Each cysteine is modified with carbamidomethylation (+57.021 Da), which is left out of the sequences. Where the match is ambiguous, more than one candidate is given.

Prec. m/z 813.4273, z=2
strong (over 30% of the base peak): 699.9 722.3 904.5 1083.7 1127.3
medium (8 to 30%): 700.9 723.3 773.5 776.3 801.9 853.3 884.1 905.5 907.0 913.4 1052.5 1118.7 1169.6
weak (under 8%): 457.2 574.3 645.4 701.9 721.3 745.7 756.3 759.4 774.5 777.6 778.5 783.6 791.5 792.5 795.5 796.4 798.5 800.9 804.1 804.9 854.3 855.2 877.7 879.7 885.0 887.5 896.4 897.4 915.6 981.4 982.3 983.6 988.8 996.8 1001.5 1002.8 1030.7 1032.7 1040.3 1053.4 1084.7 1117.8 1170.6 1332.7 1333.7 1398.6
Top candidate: LAYLLAQMPPAYM(+15.99)K
Conf.: 99%
Calculated monoisotopic mass: 1624.8357 Da; Mass error: +2.7 ppm; Share of listed intensity explained: 37%; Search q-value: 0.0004; Protein match: Collagen alpha-1(XXII) chain (COL22A1, Q8NFW1); Protein positions: 1480-1493; Measured neutral mass: 1624.840 Da
Labelled peaks: 457.2 [y3] | 574.3 [b5] | 645.4 [b6] | 721.3 [y12(2+)] | 722.3 [y6] | 723.3 [y6 iso1] | 756.3 [b7-NH3] | 773.5 [b7] | 774.5 [b7 iso1] | 853.3 [y7] | 854.3 [y7 iso1] | 887.5 [b8-NH3] | 904.5 [b8] | 905.5 [b8 iso1] | 981.4 [y8] | 982.3 [y8 iso1] | 1001.5 [b9] | 1052.5 [y9] | 1053.4 [y9 iso1] | 1169.6 [b11] | 1170.6 [b11 iso1] | 1332.7 [b12] | 1333.7 [b12 iso1]

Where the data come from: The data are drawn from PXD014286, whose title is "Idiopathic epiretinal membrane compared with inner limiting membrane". Species of origin: Homo sapiens. Sample conditions: material: epiretinal membrane; clinical group: idiopathic epiretinal membrane. Peptides were produced with trypsin as the protease. The fragmentation method was CID, and the measurements were made on Orbitrap Fusion. Fragment masses are of low resolution, good to about 0.5 m/z.